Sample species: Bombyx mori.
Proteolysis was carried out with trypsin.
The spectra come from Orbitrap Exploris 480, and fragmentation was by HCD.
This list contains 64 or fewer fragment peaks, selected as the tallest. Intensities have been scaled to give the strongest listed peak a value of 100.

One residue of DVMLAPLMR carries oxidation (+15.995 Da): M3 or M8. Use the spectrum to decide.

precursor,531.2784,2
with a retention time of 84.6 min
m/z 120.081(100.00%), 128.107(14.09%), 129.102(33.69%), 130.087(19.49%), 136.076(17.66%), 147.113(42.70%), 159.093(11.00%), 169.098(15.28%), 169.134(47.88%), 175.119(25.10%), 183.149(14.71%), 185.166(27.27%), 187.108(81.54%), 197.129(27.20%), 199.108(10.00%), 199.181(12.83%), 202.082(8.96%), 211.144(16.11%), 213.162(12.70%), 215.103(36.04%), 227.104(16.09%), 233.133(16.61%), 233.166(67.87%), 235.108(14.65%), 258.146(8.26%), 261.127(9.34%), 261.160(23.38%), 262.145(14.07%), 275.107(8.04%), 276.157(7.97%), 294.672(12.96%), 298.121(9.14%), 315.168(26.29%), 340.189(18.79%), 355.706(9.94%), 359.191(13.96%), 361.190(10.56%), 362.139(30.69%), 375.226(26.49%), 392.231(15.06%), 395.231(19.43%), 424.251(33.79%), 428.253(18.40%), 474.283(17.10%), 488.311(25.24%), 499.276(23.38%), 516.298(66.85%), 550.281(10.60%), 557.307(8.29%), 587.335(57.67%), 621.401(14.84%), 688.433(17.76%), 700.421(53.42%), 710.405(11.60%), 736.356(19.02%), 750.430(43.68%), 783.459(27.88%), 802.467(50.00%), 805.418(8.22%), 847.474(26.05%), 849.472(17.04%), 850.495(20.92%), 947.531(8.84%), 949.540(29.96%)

Modification at M3 explains y4 at 516.298, y5 at 587.335 and y6 at 700.421; modification at M8 does not. With the modification at M3, the peptide reads DVM[+15.9949]LAPLMR.

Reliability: high
Fragment assignments: y1 (175.119); y4 (516.298); y5 (587.335); y6 (700.421); b2 (215.103); b3 (362.139); y4-NH3 (499.276); y7-CH4SO (783.459); a2 (187.108)
Further peaks fit a co-eluting peptide: IFNSIILDK, charge 2, m/z 531.81; its peaks: y1 (147.113); b2 (261.160); y3 (375.226); y4 (488.311); y7 (802.467); y8 (949.540)